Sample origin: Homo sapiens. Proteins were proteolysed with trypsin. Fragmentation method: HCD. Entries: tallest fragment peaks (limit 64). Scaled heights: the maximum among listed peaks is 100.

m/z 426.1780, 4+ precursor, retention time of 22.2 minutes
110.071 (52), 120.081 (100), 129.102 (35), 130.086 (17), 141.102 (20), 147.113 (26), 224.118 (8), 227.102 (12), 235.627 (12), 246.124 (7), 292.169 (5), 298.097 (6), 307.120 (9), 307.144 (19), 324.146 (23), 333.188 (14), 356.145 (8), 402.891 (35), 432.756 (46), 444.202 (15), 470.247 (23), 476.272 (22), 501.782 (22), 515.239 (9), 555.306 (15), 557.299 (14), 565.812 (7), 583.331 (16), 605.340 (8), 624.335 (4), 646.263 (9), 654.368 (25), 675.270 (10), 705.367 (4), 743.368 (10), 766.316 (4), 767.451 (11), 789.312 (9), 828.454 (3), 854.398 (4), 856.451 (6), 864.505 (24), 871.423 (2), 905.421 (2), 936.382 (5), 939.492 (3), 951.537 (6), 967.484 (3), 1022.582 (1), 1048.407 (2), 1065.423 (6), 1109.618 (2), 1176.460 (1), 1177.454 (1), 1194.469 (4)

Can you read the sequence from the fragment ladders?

The precursor has m/z 426.1780 and charge 4+, which gives a neutral mass of 1700.683 Da.

We read the y series from the C-terminus, starting from water plus a proton (19.018):
y1 147.113: +128.095 = K
y2 307.144: +160.031 = C(+57.02)
y3 444.202: +137.058 = H
y4 515.239: +71.037 = A
y5 675.270: +160.031 = C(+57.02)
y6 789.312: +114.042 = N
y7 936.382: +147.070 = F
y8 1065.423: +129.041 = E
y9 1194.469: +129.046 = E
From the last y ion to the whole peptide (MH+): 507.22 = a stretch of undetermined residues

That gives [507.22]EEFNC(cam)AHC(cam)K; these steps do not settle the rest.

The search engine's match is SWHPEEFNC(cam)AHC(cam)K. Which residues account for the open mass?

The gap of 507.22 is SWHP, calculated 507.223.
The peptide's calculated mass is 1700.682 Da.

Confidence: 99%
Fragment ions: 147.113 y1, 307.144 y2, 444.202 y3, 515.239 y4, 675.270 y5, 789.312 y6, 936.382 y7, 1065.423 y8, 1194.469 y9, 646.263 y10(2+), 766.316 b6, 129.102 y1-18, 130.086 y1-17, 1176.460 y9-18, 246.124 a2, 356.145 PEE internal, 110.071 imm(H), 120.081 imm(F), 1177.454 y9-18 M+1